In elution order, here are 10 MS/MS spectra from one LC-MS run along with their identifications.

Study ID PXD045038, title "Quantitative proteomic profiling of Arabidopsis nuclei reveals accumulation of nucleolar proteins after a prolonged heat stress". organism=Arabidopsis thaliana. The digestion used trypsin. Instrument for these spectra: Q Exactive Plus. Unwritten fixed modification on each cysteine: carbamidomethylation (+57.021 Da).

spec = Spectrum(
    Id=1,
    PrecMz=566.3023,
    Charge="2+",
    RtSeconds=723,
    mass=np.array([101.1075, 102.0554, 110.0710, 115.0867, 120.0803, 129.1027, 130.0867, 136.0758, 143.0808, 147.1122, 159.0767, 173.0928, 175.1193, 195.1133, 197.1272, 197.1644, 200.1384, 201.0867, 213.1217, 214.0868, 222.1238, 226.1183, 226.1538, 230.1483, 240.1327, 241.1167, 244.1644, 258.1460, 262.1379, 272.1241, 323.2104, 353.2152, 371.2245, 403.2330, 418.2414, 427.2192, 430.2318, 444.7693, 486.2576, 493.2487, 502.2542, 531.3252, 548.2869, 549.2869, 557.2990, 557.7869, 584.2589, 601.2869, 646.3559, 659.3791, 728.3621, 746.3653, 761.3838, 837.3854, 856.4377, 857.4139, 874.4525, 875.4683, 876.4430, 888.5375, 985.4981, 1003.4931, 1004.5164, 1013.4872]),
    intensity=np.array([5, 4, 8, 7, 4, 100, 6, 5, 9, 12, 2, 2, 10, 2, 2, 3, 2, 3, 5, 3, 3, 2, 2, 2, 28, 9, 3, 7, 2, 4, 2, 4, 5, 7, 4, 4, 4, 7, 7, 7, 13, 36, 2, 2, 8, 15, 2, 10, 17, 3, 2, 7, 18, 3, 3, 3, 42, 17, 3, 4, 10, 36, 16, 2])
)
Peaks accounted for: y1+ 147.11; y2+ 262.14; y3+ 418.24; y4+ 531.33; y5+ 646.36; y6+ 761.38; y7+ 874.45; y8+ 1003.49; y8++ 502.25; b2+ 258.15; b3+ 371.22; b4+ 486.26; b5+ 601.29; b8+ 985.50; b8++ 493.25; y1-H2O+ 129.10; y1-NH3+ 130.09; y7-H2O+ 856.44; b2-H2O+ 240.13; b2-NH3+ 241.12; b3-H2O+ 353.22; b5-NH3+ 584.26; b7-NH3++ 427.22; a1+ 101.11; a2+ 230.15; parent-H2O++ 557.30; parent-NH3++ 557.79; imm. E 102.06
What it could be:
1. KELDDLRDK, 99%
PTMs: none; Chemical formula: C47H82N14O18; Order not shown by the fragments: none

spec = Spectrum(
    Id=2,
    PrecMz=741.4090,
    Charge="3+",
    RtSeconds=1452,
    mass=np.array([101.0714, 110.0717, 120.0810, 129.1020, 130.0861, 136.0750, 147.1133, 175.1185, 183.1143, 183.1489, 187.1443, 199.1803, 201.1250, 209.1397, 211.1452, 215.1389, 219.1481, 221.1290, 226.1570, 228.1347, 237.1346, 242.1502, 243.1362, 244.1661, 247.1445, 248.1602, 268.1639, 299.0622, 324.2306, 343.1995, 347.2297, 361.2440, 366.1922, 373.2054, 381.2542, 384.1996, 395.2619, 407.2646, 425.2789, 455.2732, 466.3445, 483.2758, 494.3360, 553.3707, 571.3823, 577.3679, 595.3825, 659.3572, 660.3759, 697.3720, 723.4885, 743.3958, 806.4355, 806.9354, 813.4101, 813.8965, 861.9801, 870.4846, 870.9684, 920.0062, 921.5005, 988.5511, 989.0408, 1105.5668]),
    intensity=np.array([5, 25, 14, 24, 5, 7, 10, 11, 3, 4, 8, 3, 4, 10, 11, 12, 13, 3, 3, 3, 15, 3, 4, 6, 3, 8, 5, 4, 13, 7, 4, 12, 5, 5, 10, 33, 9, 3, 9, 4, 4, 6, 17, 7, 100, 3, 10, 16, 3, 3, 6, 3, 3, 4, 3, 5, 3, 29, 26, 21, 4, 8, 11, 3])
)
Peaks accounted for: y1+ 147.11; y3+ 347.23; y17++ 870.48; y18++ 920.01; y19++ 988.55; b2+ 247.14; b3+ 384.20; b4+ 483.28; y1-H2O+ 129.10; y1-NH3+ 130.09; b3-H2O+ 366.19; a2+ 219.15; AGV internal 228.13; PGL internal 268.16; imm. H 110.07; imm. F 120.08
What it could be:
1. FVHVGSAGVTRPERPGLDLSK, 90%
PTMs: none; Chemical formula: C98H160N30O29; Order not shown by the fragments: F1-V2, G5-D18, L19-S20

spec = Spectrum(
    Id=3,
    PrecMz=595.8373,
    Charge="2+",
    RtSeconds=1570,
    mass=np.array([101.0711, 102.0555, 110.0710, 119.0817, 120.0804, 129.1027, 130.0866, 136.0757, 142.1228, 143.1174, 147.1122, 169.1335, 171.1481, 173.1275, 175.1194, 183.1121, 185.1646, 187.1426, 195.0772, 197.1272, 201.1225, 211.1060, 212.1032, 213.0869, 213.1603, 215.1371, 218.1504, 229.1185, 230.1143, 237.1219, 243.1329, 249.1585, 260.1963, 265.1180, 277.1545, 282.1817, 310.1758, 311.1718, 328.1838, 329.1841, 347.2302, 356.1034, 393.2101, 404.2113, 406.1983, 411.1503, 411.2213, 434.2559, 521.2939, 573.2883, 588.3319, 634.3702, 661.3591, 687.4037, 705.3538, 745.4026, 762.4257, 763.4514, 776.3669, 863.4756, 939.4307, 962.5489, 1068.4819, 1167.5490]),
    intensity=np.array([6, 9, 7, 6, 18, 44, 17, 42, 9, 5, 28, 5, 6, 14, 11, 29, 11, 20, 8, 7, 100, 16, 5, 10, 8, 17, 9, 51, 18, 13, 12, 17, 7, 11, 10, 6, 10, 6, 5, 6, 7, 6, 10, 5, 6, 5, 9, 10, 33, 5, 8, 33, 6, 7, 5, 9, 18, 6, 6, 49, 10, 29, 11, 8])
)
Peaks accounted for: y1+ 147.11; y2+ 260.20; y3+ 347.23; y4+ 434.26; y5+ 521.29; y6+ 634.37; y7+ 762.43; y8+ 863.48; y9+ 962.55; b2+ 229.12; b3+ 328.18; y1-H2O+ 129.10; y1-NH3+ 130.09; y7-NH3+ 745.40; b2-H2O+ 211.11; b3-H2O+ 310.18; b4-H2O+ 411.22; a1+ 102.06; a2+ 201.12; TQ-H2O internal 212.10; TQ internal 230.11; imm. Q 101.07
What it could be:
1. EVVTQISSSLK, 99%
PTMs: none; Chemical formula: C51H91N13O19; Order not shown by the fragments: E1-V2

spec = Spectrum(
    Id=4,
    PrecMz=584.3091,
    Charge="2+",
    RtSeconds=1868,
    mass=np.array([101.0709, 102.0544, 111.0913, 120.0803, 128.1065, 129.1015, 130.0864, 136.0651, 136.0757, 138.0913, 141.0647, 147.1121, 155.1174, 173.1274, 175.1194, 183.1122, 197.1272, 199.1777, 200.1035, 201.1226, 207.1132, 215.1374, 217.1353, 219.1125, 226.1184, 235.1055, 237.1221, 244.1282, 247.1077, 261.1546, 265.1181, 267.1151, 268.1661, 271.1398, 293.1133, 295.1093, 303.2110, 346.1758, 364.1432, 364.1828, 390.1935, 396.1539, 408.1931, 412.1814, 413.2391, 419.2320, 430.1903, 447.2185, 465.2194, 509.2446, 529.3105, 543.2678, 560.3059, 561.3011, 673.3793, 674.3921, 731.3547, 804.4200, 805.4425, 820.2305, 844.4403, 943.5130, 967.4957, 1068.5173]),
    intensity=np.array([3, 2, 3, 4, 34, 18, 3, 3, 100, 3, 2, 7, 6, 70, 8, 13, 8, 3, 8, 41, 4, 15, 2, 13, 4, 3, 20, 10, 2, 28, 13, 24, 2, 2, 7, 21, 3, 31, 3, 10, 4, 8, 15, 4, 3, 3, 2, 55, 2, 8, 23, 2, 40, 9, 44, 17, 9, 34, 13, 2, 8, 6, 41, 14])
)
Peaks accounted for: y1+ 147.11; y2+ 261.15; y3+ 390.19; y4+ 447.22; y5+ 560.31; y6+ 673.38; y7+ 804.42; y8+ 967.50; b2+ 201.12; b3+ 364.18; y1-H2O+ 129.10; y1-NH3+ 130.09; y2-NH3+ 244.13; y4-NH3+ 430.19; y5-NH3+ 543.27; b2-H2O+ 183.11; b3-H2O+ 346.18; a2+ 173.13; TY-CO internal 237.12; TY-H2O internal 247.11; TY internal 265.12; YM-CO internal 267.12; YM internal 295.11; TYM internal 396.15; YML internal 408.19; LIGE internal 413.24; imm. E 102.05; imm. Y 136.08
What it could be:
1. VTYMLIGENK, 99%
PTMs: none; Chemical formula: C52H86N12O16S; Order not shown by the fragments: V1-T2

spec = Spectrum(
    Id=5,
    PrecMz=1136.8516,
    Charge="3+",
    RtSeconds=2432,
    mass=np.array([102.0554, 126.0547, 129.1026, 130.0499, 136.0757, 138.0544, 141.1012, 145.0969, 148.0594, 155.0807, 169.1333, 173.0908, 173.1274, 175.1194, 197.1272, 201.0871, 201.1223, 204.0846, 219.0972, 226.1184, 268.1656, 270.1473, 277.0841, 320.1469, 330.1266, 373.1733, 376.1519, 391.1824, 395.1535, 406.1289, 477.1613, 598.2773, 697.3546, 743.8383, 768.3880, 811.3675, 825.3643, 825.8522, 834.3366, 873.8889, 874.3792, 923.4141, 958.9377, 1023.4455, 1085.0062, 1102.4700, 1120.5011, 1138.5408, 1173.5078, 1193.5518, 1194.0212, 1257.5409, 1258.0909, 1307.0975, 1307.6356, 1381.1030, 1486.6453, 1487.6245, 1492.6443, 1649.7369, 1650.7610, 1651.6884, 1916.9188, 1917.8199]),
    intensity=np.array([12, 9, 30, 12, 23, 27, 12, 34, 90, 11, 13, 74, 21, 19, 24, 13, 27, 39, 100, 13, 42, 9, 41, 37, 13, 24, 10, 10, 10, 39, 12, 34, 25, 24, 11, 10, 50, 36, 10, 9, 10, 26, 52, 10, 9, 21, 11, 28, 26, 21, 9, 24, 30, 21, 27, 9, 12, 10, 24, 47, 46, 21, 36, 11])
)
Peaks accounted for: y1+ 148.06; y2+ 219.10; y3+ 320.15; y4+ 391.18; y9+ 1023.45; y14+ 1492.64; b2+ 201.12; b4+ 373.17; b13+ 1486.65; b13++ 743.84; b14+ 1649.74; b14++ 825.36; b15++ 873.89; b16++ 923.41; b17+ 1916.92; b17++ 958.94; b22++ 1193.55; b24++ 1307.10; y1-H2O+ 130.05; y2-H2O+ 201.09; a2+ 173.13; AT-CO internal 145.10; AT-H2O internal 155.08; PV-CO internal 169.13; AT internal 173.09; PV internal 197.13; PVA internal 268.17; M[Oxidation]E internal 277.08; DDV internal 330.13; VM[Oxidation]E internal 376.15; M[Oxidation]EE internal 406.13; M[Oxidation]EEA internal 477.16; imm. E 102.06; imm. Y 136.08
What it could be:
1. LSGDDVGELHYHYYPVAPATAEQVM[Oxidation]EEATAE, 90%
PTMs: oxidation on M25; Chemical formula: C149H218N36O54S; Order not shown by the fragments: L1-S2, G3-D4, D5-Y13, P18-E22, Q23-V24, M25-E27

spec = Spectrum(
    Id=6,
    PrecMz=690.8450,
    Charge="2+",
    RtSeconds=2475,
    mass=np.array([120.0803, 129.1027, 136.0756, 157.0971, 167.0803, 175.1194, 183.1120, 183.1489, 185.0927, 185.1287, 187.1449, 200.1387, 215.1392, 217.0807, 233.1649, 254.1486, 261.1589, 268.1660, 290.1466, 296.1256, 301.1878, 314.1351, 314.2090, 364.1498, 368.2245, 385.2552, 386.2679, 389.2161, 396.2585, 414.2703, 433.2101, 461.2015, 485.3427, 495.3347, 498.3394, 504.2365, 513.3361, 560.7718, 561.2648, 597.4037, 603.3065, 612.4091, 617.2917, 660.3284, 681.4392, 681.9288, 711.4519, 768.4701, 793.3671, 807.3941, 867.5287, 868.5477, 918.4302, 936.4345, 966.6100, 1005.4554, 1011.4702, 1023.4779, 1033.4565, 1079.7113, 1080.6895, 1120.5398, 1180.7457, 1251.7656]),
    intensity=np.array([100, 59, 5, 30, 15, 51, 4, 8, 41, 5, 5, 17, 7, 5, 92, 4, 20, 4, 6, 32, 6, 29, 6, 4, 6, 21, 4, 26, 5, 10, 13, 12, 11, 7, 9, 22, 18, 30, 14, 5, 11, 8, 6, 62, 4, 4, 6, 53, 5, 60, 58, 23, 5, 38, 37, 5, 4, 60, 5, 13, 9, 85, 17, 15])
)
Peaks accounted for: y1+ 175.12; y2+ 290.15; y3+ 389.22; y4+ 504.24; y5+ 603.31; y6+ 660.33; y7+ 807.39; y8+ 936.43; y9+ 1023.48; y10+ 1120.54; y10++ 560.77; b2+ 261.16; y8-H2O+ 918.43; y9-H2O+ 1005.46; a2+ 233.16; GV-CO internal 129.10; GV internal 157.10; PS-H2O internal 167.08; PS internal 185.09; SE internal 217.08; PSE-H2O internal 296.13; PSE internal 314.14; SEF internal 364.15; EFGV internal 433.21; PSEF internal 461.20; PSEFGV internal 617.29; imm. F 120.08
What it could be:
1. FLPSEFGVDVDR, 99%
PTMs: none; Chemical formula: C63H93N15O20; Order not shown by the fragments: F1-L2
Likely interfering peptide: KATLVVGNVLPLR (2+, m/z 690.44): b2+ 200.14; b3+ 301.19; y3+ 385.26; b4+ 414.27; y4+ 498.34; b5+ 513.34; y5+ 597.40; b6+ 612.41; y6+ 711.45; y7+ 768.47; y9+ 966.61; y11+ 1180.75

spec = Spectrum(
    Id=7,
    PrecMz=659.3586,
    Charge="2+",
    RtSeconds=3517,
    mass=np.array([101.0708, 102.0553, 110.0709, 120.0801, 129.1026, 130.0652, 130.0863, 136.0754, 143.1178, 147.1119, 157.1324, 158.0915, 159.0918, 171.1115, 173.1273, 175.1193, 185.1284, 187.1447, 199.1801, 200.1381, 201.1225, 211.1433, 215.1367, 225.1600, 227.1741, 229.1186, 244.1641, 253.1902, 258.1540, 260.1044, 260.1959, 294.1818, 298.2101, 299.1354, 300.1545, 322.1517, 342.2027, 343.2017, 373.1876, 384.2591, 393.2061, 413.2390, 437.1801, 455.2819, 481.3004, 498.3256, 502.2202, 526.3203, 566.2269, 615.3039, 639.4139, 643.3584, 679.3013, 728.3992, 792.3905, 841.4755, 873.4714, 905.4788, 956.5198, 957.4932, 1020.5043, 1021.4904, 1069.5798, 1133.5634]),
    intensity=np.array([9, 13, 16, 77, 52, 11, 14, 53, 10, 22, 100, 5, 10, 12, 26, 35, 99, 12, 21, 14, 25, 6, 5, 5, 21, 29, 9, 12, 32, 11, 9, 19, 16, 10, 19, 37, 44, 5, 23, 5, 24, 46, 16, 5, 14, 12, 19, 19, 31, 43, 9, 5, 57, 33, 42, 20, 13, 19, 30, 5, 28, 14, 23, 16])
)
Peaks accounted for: y1+ 175.12; y2+ 322.15; y3+ 437.18; y4+ 566.23; y5+ 679.30; y6+ 792.39; y7+ 905.48; y8+ 1020.50; b2+ 185.13; b3+ 298.21; b4+ 413.24; b5+ 526.32; b6+ 639.41; y1-NH3+ 158.09; y2-CH4SO+ 258.15; y7-CH4SO+ 841.48; a2+ 157.13; a5+ 498.33; LLD internal 342.20; imm. E 102.06
What it could be:
1. ALLDLLLEDM[Oxidation]R, 99%
PTMs: oxidation on M10; Chemical formula: C57H100N14O19S; Order not shown by the fragments: A1-L2

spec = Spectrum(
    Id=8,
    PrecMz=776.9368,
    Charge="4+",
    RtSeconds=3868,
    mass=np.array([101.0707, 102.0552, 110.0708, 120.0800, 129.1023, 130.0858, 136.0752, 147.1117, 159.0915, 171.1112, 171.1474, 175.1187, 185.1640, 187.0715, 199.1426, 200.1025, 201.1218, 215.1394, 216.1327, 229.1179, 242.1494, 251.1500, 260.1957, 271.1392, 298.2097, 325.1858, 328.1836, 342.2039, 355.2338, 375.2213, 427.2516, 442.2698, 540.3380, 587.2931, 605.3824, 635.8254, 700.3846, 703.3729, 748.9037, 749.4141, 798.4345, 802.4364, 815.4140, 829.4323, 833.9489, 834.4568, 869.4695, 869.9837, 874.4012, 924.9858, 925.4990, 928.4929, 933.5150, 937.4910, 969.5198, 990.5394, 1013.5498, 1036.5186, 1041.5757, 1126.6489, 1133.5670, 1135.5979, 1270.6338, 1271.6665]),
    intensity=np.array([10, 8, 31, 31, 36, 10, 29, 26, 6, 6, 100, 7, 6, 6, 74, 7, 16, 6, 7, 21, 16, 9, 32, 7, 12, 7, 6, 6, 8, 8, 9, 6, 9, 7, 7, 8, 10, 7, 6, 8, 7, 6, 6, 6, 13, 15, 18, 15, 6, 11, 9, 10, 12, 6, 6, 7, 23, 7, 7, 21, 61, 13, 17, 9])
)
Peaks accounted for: y1+ 147.11; y2+ 260.20; y3+ 375.22; y6+ 703.37; y7+ 802.44; y9+ 1036.52; y10+ 1133.57; y11+ 1270.63; y11++ 635.83; y13++ 748.90; y14++ 798.43; y15++ 833.95; y16++ 869.47; y17++ 933.52; y26+++ 969.52; b2+ 199.14; b3+ 298.21; b4+ 427.25; b5+ 540.34; b9+ 1013.55; b10+ 1126.65; y1-H2O+ 129.10; y1-NH3+ 130.09; y17-NH3++ 924.99; a2+ 171.15; AV internal 171.11; QA internal 200.10; LS internal 201.12; SK internal 216.13; VE internal 229.12; IQ internal 242.15; LH internal 251.15; QAA internal 271.14; VVE internal 328.18; LIQ internal 355.23; imm. Q 101.07; imm. E 102.06; imm. H 110.07; imm. F 120.08; y15++ M+1 834.46
What it could be:
1. VVVELSKEELIQAAVLLHPSFVNVDDIK, 99%
PTMs: none; Chemical formula: C142H234N34O43; Order not shown by the fragments: S6-E9, S20-F21, N23-D25

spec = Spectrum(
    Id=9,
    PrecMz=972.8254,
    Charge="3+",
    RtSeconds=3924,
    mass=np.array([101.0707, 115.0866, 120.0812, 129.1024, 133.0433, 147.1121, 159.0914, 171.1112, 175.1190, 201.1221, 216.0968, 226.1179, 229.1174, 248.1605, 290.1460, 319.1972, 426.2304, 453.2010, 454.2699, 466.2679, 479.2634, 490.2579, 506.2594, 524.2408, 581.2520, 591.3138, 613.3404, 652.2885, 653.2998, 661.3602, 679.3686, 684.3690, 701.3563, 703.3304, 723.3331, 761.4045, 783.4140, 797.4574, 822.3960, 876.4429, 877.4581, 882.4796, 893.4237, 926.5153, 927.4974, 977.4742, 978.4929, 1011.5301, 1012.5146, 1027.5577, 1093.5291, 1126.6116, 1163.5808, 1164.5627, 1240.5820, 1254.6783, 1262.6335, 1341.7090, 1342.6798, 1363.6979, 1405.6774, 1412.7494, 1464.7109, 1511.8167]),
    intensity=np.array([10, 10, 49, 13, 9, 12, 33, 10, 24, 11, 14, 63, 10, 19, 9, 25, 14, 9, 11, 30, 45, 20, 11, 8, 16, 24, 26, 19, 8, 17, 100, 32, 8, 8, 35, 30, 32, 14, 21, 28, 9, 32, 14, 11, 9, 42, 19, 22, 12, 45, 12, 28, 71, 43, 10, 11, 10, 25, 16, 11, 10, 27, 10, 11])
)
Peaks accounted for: y1+ 147.11; y2+ 248.16; y3+ 319.20; y4+ 466.27; y5+ 613.34; y6+ 684.37; y7+ 797.46; y8+ 926.52; y9+ 1027.56; y10+ 1126.61; y11+ 1254.68; y12+ 1341.71; y13+ 1412.75; y14+ 1511.82; b2+ 171.11; b8+ 783.41; b9+ 882.48; b10+ 1011.53; b10++ 506.26; b13+ 1405.68; b13++ 703.33; y1-H2O+ 129.10; b12-H2O+ 1240.58; LAFF internal 479.26; imm. Q 101.07; imm. F 120.08; imm. C(cam) 133.04
What it could be:
1. GLRGDANVVECSFVASQVTELAFFATK, 99%
PTMs: only the fixed ones; Chemical formula: C129H202N34O41S; Order not shown by the fragments: G1-L2, R3-V8, C11-F13

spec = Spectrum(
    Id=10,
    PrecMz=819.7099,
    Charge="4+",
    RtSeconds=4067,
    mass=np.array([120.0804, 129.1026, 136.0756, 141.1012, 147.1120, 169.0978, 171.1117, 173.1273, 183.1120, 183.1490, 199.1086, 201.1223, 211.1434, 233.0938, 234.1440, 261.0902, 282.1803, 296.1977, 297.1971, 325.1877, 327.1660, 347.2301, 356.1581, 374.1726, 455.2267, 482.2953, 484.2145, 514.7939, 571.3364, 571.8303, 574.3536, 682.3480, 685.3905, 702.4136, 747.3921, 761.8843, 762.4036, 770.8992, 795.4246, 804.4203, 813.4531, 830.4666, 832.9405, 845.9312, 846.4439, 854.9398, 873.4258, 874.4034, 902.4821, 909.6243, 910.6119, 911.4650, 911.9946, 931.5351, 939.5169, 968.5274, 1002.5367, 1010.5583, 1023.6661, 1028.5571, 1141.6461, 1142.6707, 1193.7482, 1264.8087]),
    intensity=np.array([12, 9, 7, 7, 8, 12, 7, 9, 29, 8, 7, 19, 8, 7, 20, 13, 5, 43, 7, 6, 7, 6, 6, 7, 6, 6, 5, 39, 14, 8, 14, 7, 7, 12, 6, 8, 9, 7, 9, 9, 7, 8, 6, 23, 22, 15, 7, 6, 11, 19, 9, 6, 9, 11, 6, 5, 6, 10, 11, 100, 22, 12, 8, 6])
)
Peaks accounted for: y1+ 147.11; y2+ 234.14; y3+ 347.23; y6+ 574.35; y7+ 702.41; y8+ 830.47; y9+ 931.54; y10+ 1028.56; y10++ 514.79; y11+ 1141.65; y11++ 571.34; b2+ 201.12; b5+ 482.30; y1-H2O+ 129.10; y7-NH3+ 685.39; y8-NH3+ 813.45; y10-H2O+ 1010.56; b2-H2O+ 183.11; b3-H2O+ 296.20; b18-H2O++ 1002.54; a2+ 173.13; PA-CO internal 141.10; PA internal 169.10; GL internal 171.11; LP-CO internal 183.15; PT internal 199.11; LP internal 211.14; LPA internal 282.18; PLN internal 325.19; PTQ internal 327.17; PTQQ internal 455.23; imm. F 120.08; imm. Y 136.08
What it could be:
1. VTLPAPLNFVNVHLYQNTILPTQQGGLISK, 90%
PTMs: none; Chemical formula: C151H243N39O42; Order not shown by the fragments: V1-T2, L3-A5, P6-I19, G25-L27